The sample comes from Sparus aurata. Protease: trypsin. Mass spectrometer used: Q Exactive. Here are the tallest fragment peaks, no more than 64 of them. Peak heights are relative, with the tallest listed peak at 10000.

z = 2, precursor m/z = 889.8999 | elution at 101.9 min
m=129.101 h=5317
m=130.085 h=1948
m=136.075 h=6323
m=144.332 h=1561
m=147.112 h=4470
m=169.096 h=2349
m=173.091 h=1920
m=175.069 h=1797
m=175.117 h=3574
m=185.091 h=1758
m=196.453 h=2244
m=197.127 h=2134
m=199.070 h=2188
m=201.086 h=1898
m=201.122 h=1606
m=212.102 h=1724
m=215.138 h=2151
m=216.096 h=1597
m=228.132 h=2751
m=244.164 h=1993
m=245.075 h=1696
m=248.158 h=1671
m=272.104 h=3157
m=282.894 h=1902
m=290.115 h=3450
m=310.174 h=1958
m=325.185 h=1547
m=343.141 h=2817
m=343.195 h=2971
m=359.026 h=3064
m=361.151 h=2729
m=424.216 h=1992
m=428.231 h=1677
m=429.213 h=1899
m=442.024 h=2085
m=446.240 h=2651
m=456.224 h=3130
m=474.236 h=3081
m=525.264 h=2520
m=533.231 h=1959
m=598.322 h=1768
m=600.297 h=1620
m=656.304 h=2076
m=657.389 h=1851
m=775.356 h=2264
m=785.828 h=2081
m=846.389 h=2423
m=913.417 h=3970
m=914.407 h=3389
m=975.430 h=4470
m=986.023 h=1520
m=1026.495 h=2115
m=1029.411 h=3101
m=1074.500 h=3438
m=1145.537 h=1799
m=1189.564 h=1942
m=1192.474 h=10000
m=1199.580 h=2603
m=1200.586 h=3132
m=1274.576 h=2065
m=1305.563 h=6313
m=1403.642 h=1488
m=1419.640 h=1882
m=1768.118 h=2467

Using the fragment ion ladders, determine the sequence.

For precursor m/z 889.8999 and charge 2+: neutral mass 1777.785 Da.

We read the y series from the C-terminus, starting from water plus a proton (19.018):
y1 147.112: +128.094 = K
y2 310.174: +163.062 = Y
y3 424.216: +114.042 = N
y4 525.264: +101.048 = T
y5 656.304: +131.040 = M
y ion 1029.411: +373.107 = an unread stretch
y ion 1192.474: +163.063 = Y
y ion 1305.563: +113.089 = L/I
From the last y ion to the whole peptide (MH+): 473.23 = an unread stretch

In the b series, reading runs from the N-terminus and begins at a proton (1.007):
b ion 290.115: +289.108 = an unread stretch
b ion 361.151: +71.036 = A
b ion 474.236: +113.085 = L/I

That gives <gap 289.108>ALLY<gap 373.107>MTNYK; these steps do not settle the rest. Any L could be I.

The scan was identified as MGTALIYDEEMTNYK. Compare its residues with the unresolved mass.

- MGT: calculated 289.110, observed 289.108
- DEE: calculated 373.112, observed 373.107
Calculated mass 1777.790 Da; observed 1777.785 Da.

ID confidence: firm, 99%
Assignments: {"y1": 147.112, "y2": 310.174, "y3": 424.216, "y4": 525.264, "y5": 656.304, "y8": 1029.411, "y9": 1192.474, "y10": 1305.563, "b3": 290.115, "b4": 361.151, "b5": 474.236, "y1-H2O": 129.101, "y1-NH3": 130.085, "b3-H2O": 272.104, "b4-H2O": 343.141, "b5-H2O": 456.224, "a5": 446.240, "int(GTAL)": 343.195, "imm. Y": 136.075}